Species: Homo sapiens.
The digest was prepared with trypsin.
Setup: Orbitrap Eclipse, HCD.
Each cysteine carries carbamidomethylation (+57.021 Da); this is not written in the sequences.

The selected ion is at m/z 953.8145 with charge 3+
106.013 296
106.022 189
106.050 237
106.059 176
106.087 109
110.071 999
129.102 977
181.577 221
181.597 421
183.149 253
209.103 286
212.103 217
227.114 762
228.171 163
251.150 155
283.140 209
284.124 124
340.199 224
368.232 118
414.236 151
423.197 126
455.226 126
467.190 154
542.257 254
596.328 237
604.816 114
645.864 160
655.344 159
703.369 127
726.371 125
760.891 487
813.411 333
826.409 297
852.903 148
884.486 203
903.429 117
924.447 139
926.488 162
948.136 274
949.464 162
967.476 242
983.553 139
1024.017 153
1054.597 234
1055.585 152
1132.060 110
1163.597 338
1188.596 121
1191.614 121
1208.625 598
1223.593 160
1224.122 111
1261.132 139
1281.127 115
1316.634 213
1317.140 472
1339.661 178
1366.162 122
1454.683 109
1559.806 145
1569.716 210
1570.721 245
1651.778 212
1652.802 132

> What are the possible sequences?
KVADALTNAVAHVDDMPNALSALSDLHA
Conf.: near certain
Lower-ranked matches: none

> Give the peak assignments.
227.114 → y2
340.199 → y3
455.226 → y4
542.257 → y5
655.344 → y6
726.371 → y7
813.411 → y8
926.488 → y9
1208.625 → y12
604.816 → y12(2+)
1339.661 → y13
1454.683 → y14
1569.716 → y15
903.429 → y17(2+)
1223.593 → y24(2+)
1281.127 → y25(2+)
1316.634 → y26(2+)
1366.162 → y27(2+)
228.171 → b2
414.236 → b4
884.486 → b9
983.553 → b10
1054.597 → b11
596.328 → b12(2+)
645.864 → b13(2+)
703.369 → b14(2+)
760.891 → b15(2+)
1651.778 → b16
826.409 → b16(2+)
967.476 → b19(2+)
1024.017 → b20(2+)
1317.140 → b26(2+)
209.103 → y2-H2O
1191.614 → y12-NH3
948.136 → prec-NH3(3+)
212.103 → internal PN
251.150 → internal LH
283.140 → internal PNA
423.197 → internal AHVD
467.190 → internal HVDD
110.071 → Imm-H
1570.721 → y15 iso1

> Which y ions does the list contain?
y2, y3, y4, y5, y6, y7, y8, y9, y12, y13, y14, y15, y17, y24, y25, y26 and y27.

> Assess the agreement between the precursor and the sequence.
The calculated value is m/z 953.8150, and the resulting error is -0.6 ppm.